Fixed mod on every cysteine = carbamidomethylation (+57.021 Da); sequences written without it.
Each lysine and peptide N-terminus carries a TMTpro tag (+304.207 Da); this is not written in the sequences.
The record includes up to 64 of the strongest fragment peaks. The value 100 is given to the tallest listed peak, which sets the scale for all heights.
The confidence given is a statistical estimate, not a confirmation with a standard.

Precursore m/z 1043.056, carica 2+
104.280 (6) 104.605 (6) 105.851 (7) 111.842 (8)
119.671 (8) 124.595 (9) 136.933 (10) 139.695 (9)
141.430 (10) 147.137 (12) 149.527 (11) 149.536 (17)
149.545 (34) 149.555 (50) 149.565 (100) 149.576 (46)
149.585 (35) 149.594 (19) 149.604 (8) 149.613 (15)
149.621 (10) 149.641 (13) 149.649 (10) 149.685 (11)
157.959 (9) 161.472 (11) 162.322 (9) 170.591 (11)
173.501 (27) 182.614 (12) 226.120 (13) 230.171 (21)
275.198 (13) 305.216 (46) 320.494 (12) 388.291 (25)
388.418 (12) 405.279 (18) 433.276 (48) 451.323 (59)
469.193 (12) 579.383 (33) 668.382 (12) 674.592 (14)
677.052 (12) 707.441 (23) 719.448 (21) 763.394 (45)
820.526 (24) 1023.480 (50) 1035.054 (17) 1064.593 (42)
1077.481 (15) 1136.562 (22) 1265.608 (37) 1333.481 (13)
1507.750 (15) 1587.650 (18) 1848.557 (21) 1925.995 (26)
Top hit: QQSDMELEIQQK, almost certain
Molecular formula: C76[13C]14H151N19[15N]4O30S
Calculated mass: 2084.1069 Da
Share of listed intensity explained: 32%
Bonds covered: 8 of 11
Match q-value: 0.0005
Protein match: Isoleucine--tRNA ligase, mitochondrial (Iars2, Q8BIJ6)
Organism: Mus musculus
Order taken from the database: Q2-D4, M5-E6
Fragment assignments:
ion	m/z
whole tag	305.216
a1	405.279
b1	433.276
y1	451.323
y2	579.383
y3	707.441
b4	763.394
y4	820.526
b6	1023.480
b7	1136.562
b8	1265.608

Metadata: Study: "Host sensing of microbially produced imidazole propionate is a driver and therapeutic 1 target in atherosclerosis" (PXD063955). Source organism: Mus musculus. Proteins were cut into peptides with trypsin. Instrument: Orbitrap Fusion; fragmentation: HCD.